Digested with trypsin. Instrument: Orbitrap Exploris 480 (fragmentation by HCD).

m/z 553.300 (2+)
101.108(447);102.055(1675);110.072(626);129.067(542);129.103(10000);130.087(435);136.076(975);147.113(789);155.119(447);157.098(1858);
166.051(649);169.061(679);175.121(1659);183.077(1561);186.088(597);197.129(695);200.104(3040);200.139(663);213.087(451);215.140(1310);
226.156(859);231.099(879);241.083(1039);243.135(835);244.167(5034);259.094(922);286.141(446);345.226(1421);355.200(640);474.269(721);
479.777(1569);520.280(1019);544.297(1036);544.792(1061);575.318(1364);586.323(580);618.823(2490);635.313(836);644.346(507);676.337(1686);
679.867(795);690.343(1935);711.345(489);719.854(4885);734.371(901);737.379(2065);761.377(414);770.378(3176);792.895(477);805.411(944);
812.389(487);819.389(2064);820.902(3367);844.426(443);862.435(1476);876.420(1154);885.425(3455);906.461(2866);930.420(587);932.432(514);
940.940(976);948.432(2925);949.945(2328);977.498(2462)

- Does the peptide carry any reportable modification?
  The answer is no.

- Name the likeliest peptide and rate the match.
  KATAVDFEPK
Probability: 0.99

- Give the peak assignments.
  {"101.108": "a1", "102.055": "imm E", "129.103": "y1-H2O", "130.087": "y1-NH3", "147.113": "y1", "200.139": "b2", "226.156": "y2-H2O", "244.167": "y2", "355.200": "b4-NH3", "520.280": "y4", "544.297": "parent-H2O(2+)", "544.792": "parent-NH3(2+)", "586.323": "b6", "635.313": "y5", "734.371": "y6", "805.411": "y7", "844.426": "b8-H2O", "862.435": "b8", "906.461": "y8", "977.498": "y9"}
Probably co-isolated: GVEEDTEGIR (2+), giving b2 157.098, y1 175.121, b3 286.141, y3 345.226, y4 474.269, y5 575.318, y6 690.343, y7 819.389, y8 948.432